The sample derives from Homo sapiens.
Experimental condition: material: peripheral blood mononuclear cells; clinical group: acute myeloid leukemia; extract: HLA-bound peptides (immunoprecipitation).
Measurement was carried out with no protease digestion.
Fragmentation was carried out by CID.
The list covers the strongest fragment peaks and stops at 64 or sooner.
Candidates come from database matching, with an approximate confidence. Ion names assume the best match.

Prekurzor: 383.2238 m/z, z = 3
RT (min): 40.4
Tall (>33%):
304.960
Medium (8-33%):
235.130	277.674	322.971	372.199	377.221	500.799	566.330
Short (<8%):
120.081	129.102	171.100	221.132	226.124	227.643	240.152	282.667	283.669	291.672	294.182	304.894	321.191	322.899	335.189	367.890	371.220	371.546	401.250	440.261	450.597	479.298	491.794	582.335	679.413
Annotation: y2 +KF (294.18), y4 +GK (479.30), y4^2+ (240.15), y5 +S (566.33), y5^2+ (283.67), y6 +L (679.41), b4 (372.20), b5^2+ +P (235.13), b6 +L (582.34), b6^2+ (291.67), b7^2+ +S (335.19), b10^2+ +GKK (491.79), b5-H2O^2+ (226.12), b6-H2O^2+ (282.67), prec-H2O^3+ (377.22), internal SGKK (401.25), imm. F (120.08)
Peptide call: SRAGPLSGKKF (0.99)
Calculated mass: 1146.6509 Da
Intensity explained: 34%
Cleavages seen: 6 of 10
Organism: Homo sapiens
Observed mass: 1146.650 Da
Stretches of unproven order: S1-G4, G8-K9